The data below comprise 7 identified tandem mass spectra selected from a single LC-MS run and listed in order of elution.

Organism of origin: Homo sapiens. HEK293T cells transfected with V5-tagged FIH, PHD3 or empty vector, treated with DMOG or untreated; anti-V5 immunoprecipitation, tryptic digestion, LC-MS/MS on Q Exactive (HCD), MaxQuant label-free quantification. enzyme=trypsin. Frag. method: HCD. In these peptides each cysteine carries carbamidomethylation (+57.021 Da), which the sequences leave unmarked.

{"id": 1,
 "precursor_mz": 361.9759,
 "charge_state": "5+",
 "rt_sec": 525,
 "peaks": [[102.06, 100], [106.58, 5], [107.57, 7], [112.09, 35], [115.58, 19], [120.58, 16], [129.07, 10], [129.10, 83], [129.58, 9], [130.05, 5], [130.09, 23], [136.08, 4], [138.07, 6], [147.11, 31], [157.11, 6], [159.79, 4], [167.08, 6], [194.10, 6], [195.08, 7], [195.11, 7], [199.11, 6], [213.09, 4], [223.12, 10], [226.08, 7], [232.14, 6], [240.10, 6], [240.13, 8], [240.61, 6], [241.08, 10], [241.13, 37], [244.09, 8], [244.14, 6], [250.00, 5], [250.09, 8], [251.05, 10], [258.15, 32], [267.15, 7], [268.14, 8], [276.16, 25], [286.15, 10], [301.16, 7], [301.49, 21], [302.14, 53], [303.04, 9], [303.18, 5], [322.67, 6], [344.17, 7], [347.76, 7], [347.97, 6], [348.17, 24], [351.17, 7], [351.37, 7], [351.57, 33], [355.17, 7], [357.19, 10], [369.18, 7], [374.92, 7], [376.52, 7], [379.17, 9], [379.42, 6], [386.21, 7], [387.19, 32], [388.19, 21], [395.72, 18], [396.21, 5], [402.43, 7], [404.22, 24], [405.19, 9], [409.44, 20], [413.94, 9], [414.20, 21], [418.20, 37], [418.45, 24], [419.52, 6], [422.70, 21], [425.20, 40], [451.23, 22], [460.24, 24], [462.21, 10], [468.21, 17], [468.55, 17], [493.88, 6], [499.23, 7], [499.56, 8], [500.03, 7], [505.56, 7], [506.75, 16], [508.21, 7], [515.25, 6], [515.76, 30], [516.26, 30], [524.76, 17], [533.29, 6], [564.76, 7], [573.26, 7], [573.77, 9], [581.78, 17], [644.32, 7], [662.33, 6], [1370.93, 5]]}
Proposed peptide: TREQENEEKEKEEK - high, 99%
Labelled peaks:
102.06  Imm-E
112.09  Imm-R-NH3
120.58  b2-H2O^2
129.10  y1-H2O
129.58  b2^2
130.09  y1-NH3
147.11  y1
194.10  y3-H2O^2
241.13  b2-NH3
258.15  y2-H2O
267.15  y4^2
276.16  y2
322.67  y5-H2O^2
387.19  b3
388.19  y9^3
395.72  y6^2
405.19  y3
451.23  y7-H2O^2
460.24  y7^2
515.25  b4
515.76  y8-H2O^2
516.26  y4-NH3
524.76  y8^2
533.29  y4
573.26  y9-NH3^2
581.78  y9^2
644.32  y5-H2O
662.33  y5

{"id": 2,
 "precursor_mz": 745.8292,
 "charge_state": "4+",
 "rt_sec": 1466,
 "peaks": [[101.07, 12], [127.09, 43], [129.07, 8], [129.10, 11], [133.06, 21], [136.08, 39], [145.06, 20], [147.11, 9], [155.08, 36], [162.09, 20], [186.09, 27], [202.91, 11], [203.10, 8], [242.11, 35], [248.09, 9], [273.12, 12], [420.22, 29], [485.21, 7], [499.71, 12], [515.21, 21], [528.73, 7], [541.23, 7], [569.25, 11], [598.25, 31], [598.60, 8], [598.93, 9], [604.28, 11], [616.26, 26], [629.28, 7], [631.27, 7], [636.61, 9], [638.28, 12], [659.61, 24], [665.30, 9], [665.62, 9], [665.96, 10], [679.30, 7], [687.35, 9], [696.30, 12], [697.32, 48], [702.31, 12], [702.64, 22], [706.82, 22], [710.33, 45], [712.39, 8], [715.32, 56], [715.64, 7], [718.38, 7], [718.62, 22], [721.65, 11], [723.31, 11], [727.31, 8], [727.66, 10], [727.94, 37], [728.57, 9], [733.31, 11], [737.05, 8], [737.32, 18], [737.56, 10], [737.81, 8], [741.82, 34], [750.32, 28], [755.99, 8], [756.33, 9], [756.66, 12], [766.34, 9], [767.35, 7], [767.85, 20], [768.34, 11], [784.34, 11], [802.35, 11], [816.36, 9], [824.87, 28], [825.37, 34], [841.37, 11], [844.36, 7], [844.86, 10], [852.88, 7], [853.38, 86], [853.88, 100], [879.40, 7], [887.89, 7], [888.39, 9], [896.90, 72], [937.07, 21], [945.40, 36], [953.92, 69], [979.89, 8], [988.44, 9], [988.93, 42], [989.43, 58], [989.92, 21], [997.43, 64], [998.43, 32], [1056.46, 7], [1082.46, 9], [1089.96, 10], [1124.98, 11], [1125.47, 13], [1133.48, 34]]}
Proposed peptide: GPSGTDTVSGQSNSGNN[Deamidated]GNNGKEREDSWK - fairly high, 95%
Labelled peaks:
101.07  Imm-Q
127.09  a2
129.10  y1-H2O
145.06  int. SG
147.11  y1
155.08  b2
186.09  int. GQ
242.11  b3
273.12  int. SGQ
420.22  y3
515.21  b6
569.25  y15^3
598.25  b7-H2O
616.26  b7
665.30  y18^3
697.32  b8-H2O
710.33  y12^2
715.32  b8
755.99  y21^3
767.85  y13^2
784.34  b9-H2O
802.35  b9
816.36  y14-NH3^2
824.87  y14^2
825.37  y14^2 iso1
841.37  b10-H2O
844.86  y15-NH3^2
853.38  y15^2
853.88  y15^2 iso1
887.89  y16-H2O^2
888.39  y16-NH3^2
896.90  y16^2
945.40  b28^3
953.92  y17^2
988.44  y18-H2O^2
988.93  y18-NH3^2
989.43  y18-NH3^2 iso1
997.43  y18^2
1056.46  b12-H2O
1089.96  y20^2
1124.98  y21-NH3^2
1133.48  y21^2

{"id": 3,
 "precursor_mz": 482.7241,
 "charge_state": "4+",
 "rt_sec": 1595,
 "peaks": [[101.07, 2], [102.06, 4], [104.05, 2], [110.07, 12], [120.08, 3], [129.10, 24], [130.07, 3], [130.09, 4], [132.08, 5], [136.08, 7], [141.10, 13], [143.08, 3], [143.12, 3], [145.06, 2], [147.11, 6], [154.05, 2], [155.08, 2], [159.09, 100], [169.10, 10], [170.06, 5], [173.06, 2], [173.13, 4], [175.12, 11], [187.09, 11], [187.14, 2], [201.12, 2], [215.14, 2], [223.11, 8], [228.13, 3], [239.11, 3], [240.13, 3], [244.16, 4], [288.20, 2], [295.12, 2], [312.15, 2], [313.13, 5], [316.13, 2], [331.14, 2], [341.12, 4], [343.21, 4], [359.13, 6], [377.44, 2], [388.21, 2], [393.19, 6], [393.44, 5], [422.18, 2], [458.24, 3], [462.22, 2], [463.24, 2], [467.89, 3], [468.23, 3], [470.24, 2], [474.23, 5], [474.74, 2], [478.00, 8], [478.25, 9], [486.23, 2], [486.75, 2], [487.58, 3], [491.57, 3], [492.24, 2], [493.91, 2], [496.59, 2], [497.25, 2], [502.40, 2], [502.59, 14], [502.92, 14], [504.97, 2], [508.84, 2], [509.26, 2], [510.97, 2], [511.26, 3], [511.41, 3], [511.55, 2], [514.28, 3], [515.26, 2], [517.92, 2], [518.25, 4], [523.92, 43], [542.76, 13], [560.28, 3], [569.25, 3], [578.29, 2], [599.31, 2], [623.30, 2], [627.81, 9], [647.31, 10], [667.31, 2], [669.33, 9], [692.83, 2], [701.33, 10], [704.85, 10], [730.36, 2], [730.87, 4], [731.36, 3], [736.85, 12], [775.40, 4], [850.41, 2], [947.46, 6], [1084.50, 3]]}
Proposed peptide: DGWPAM[Oxidation]GIHGDKSQQER - high, 99%
Labelled peaks:
101.07  Imm-Q
102.06  Imm-E
104.05  Imm-M
110.07  Imm-H
141.10  int. PA-CO
145.06  a2
159.09  Imm-W
169.10  int. PA
173.06  b2
175.12  y1
316.13  int. PAM[Oxidation]
331.14  a3
341.12  b3-H2O
359.13  b3
388.21  y6^2
393.19  y14^4
393.44  y14^4 iso1
467.89  y12^3
468.23  y12^3 iso1
474.23  y8^2
491.57  y13^3
523.92  y14^3
542.76  y9^2
560.28  y4
599.31  y10^2
623.30  int. PAM[Oxidation]GIH
627.81  y11^2
647.31  y5
669.33  y12-CH4SO^2
692.83  y12-NH3^2
701.33  y12^2
704.85  y13-CH4SO^2
736.85  y13^2
775.40  y6
947.46  y8
1084.50  y9

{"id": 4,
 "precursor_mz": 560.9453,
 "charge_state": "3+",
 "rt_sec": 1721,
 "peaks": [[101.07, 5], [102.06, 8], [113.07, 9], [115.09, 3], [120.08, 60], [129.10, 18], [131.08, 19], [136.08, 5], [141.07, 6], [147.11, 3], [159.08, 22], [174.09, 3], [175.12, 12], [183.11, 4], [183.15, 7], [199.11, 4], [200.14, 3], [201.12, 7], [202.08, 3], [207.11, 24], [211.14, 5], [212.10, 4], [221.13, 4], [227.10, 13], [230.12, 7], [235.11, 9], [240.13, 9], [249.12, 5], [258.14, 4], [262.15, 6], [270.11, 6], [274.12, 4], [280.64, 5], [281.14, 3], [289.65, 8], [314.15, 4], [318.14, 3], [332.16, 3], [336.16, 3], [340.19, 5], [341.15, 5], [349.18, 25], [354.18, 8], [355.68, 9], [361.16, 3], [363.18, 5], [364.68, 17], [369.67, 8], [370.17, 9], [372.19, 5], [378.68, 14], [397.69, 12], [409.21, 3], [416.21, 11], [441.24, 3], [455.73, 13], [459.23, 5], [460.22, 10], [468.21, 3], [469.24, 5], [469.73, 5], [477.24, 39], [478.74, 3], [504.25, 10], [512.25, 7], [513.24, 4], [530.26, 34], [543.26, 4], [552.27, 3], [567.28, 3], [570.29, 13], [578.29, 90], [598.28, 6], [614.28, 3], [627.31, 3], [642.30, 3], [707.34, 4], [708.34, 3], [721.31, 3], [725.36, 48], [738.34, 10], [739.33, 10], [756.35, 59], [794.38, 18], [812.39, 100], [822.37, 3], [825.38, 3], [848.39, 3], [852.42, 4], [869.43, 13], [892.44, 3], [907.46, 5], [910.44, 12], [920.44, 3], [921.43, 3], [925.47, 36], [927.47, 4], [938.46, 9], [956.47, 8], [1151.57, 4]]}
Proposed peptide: GTEKNPEISFTQSSR - high, 99%
Labelled peaks:
101.07  Imm-Q
102.06  Imm-E
120.08  Imm-F
131.08  a2
141.07  b2-H2O
159.08  b2
175.12  y1
183.11  int. IS-H2O
199.11  int. PE-CO
201.12  int. IS
207.11  int. SF-CO
212.10  int. NP
221.13  int. FT-CO
227.10  int. PE
230.12  int. TQ
235.11  int. SF
240.13  int. EK-H2O
249.12  int. FT
258.14  int. EK
262.15  y2
270.11  b3-H2O
280.64  y5-H2O^2
289.65  y5^2
332.16  y3-NH3
340.19  int. PEI
341.15  int. NPE
349.18  y3
354.18  y6-H2O^2
363.18  y6^2
369.67  b7-H2O^2
370.17  b7-NH3^2
372.19  int. EKN
378.68  b7^2
397.69  y7-H2O^2
416.21  b4
459.23  y4-H2O
460.22  y4-NH3
469.24  int. EKNP
469.73  b9-H2O^2
477.24  y4
478.74  b9^2
512.25  b5-H2O
530.26  b5
543.26  b10-H2O^2
552.27  b10^2
567.28  y10-H2O^2
578.29  y5
627.31  b6
707.34  y6-H2O
708.34  y6-NH3
725.36  y6
738.34  b7-H2O
739.33  b7-NH3
756.35  b7
794.38  y7-H2O
812.39  y7
852.42  b8-NH3
869.43  b8
907.46  y8-H2O
925.47  y8
938.46  b9-H2O
956.47  b9
1151.57  y10

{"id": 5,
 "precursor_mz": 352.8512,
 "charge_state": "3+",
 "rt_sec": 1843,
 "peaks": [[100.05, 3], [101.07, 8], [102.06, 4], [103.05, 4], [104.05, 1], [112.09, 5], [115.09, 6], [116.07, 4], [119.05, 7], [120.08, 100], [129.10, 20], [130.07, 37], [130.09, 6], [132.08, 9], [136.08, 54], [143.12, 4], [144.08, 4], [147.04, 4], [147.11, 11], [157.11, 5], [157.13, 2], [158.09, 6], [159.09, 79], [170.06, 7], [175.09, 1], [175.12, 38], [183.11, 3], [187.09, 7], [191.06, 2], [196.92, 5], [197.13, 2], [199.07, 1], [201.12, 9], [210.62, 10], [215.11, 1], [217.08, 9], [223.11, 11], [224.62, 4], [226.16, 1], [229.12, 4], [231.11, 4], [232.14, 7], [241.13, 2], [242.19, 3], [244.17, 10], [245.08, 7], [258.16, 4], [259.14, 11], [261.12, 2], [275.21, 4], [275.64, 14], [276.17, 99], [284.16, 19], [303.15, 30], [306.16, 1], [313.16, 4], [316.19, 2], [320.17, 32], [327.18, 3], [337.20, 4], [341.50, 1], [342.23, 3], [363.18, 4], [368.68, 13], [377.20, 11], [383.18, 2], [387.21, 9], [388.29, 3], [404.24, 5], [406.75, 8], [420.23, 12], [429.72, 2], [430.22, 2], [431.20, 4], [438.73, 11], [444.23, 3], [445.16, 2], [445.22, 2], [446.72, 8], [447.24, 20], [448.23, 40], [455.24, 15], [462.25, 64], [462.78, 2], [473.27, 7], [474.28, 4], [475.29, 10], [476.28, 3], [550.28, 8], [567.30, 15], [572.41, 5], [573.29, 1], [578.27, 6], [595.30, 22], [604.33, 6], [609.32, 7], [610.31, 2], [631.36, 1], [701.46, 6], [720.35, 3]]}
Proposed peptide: YRQFWTR - high, 99%
Labelled peaks:
101.07  Imm-Q
112.09  Imm-R-NH3
120.08  Imm-F
136.08  Imm-Y
157.11  y1-H2O
158.09  y1-NH3
159.09  Imm-W
175.12  y1
223.11  y3-NH3^2
224.62  b3^2
258.16  y2-H2O
259.14  y2-NH3
276.17  y2
303.15  b2-NH3
320.17  b2
420.23  a3
430.22  b3-H2O
431.20  b3-NH3
438.73  y6-NH3^2
444.23  y3-H2O
445.22  y3-NH3
447.24  y6^2
448.23  b3
462.25  y3
567.30  a4
578.27  b4-NH3
595.30  b4
609.32  y4
720.35  y5-NH3

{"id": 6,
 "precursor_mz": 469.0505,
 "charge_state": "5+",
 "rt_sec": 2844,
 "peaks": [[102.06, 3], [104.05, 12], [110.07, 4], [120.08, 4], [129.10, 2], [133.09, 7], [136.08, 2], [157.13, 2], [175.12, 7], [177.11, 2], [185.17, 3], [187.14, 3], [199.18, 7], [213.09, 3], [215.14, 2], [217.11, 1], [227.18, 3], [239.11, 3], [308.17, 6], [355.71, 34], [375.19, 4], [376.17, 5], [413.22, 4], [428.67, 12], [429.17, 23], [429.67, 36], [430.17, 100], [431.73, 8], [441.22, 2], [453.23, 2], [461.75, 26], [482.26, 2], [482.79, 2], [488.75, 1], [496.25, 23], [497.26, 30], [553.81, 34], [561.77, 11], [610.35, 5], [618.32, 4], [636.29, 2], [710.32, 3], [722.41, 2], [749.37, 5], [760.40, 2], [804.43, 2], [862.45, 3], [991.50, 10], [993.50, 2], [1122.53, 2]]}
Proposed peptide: THHPYLLEMLLAPDIRHER - high, 99%
Labelled peaks:
102.06  Imm-E
104.05  Imm-M
110.07  Imm-H
136.08  Imm-Y
175.12  y1
199.18  int. LL-CO
213.09  int. PD
227.18  int. LL
239.11  b2
308.17  y7^3
355.71  y5^2
375.19  b6^2
376.17  b3
413.22  y6^2
431.73  b7^2
441.22  y3
453.23  y7-NH3^2
461.75  y7^2
488.75  y8-NH3^2
496.25  b8^2
497.26  y8^2
553.81  y9^2
561.77  b9^2
610.35  y10^2
618.32  b10^2
636.29  b5
749.37  b6
862.45  b7
991.50  b8
1122.53  b9

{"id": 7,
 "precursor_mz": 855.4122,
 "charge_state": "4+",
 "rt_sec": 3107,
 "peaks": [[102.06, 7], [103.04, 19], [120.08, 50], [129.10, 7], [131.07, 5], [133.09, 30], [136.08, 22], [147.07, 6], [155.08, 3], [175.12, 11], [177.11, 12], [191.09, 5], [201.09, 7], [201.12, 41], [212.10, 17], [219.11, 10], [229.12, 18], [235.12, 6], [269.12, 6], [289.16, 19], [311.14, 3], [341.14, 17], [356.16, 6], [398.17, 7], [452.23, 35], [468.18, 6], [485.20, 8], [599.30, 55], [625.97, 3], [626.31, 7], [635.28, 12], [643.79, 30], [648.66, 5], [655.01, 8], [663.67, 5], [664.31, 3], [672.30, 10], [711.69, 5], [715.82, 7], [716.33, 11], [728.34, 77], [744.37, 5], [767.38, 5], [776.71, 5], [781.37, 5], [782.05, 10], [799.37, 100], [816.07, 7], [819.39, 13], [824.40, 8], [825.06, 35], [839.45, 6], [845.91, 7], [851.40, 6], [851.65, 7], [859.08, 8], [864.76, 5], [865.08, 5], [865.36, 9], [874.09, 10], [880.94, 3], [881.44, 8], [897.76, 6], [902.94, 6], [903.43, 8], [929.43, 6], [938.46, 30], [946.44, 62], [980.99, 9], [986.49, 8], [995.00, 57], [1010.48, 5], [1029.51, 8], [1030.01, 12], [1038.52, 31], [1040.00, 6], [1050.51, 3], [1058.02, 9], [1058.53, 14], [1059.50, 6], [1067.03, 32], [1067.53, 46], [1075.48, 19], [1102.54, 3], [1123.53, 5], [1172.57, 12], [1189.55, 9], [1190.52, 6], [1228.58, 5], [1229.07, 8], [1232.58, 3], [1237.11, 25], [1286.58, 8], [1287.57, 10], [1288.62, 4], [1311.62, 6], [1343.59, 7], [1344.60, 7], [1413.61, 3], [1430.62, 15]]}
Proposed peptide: DLYDDKDGLRKEELNAISGPNEFAEFYNR - high, 99%
Labelled peaks:
102.06  Imm-E
120.08  Imm-F
136.08  Imm-Y
155.08  int. GP
175.12  y1
201.09  int. AE
201.12  a2
212.10  int. PN
219.11  int. FA
229.12  b2
269.12  int. GPN
289.16  y2
311.14  int. FY
341.14  int. PNE
356.16  y5-NH3^2
398.17  int. GPNE
452.23  y3
599.30  y4
625.97  b16^3
635.28  y10-NH3^2
643.79  y10^2
663.67  b17^3
672.30  y11^2
711.69  b19^3
715.82  y12^2
728.34  y5
781.37  y6-H2O
782.05  b21^3
799.37  y6
825.06  b22^3
845.91  b14^2
865.36  b7
874.09  b23^3
897.76  b24^3
902.94  b15^2
903.43  b15^2 iso1
938.46  b16^2
946.44  y7
986.49  b17-NH3^2
995.00  b17^2
1029.51  b18-H2O^2
1030.01  b18-NH3^2
1038.52  b18^2
1058.02  b19-H2O^2
1058.53  b19-H2O^2 iso1
1067.03  b19^2
1067.53  b19^2 iso1
1075.48  y8
1172.57  b21^2
1228.58  b22-NH3^2
1237.11  b22^2
1286.58  y10
1287.57  y10 iso1
1343.59  y11
1344.60  y11 iso1
1413.61  y12-NH3
1430.62  y12